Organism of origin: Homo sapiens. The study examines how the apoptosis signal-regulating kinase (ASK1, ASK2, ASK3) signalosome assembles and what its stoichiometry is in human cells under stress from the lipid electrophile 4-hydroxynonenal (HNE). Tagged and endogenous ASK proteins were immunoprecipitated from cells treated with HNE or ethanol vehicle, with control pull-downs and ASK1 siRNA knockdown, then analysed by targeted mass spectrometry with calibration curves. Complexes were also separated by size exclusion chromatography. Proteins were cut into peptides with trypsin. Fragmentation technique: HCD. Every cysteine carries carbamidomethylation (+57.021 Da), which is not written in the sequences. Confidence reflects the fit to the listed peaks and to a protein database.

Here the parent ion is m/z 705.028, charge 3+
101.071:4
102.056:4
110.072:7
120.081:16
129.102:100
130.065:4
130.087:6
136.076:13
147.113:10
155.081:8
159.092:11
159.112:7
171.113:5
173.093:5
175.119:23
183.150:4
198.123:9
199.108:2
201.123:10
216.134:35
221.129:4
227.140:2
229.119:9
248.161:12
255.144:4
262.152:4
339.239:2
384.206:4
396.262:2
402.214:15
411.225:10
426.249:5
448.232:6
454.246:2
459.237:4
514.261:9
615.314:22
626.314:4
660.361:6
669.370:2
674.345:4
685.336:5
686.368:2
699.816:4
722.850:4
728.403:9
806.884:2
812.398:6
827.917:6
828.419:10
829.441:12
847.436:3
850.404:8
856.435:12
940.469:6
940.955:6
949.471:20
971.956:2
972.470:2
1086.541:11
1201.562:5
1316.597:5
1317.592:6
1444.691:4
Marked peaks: 147.113 y1 | 248.161 y2 | 411.225 y3 | 615.314 y5 | 728.403 y6 | 829.441 y7 | 1086.541 y9 | 1201.562 y10 | 1316.597 y11 | 1444.691 y12 | 722.850 y12++ | 827.917 y14++ | 856.435 y15++ | 949.471 y16++ | 216.134 b2 | 402.214 b3 | 459.237 b4 | 669.370 b6 | 514.261 b9++ | 129.102 y1-H2O | 130.087 y1-NH3 | 940.469 y8-NH3 | 847.436 y15-H2O++ | 940.955 y16-NH3++ | 198.123 b2-H2O | 199.108 b2-NH3 | 384.206 b3-H2O | 448.232 b8-NH3++ | 155.081 int GP | 171.113 int IG | 339.239 int PLK | 396.262 int GPLK | 454.246 int WGPL | 101.071 imm. Q | 102.056 imm. E | 120.081 imm. F | 136.076 imm. Y | 159.092 imm. W | 828.419 y14++ isotope | 1317.592 y11 isotope
Sequence: SKWGPLKDN(deam)EQTIGFYTK, 98%
Molecular formula: C97H145N23O30; Calculated mass: 2112.0528 Da; Intensity explained: 76%; Cleavages seen: 13 of 17; Species: Homo sapiens; Measured neutral mass: 2112.062 Da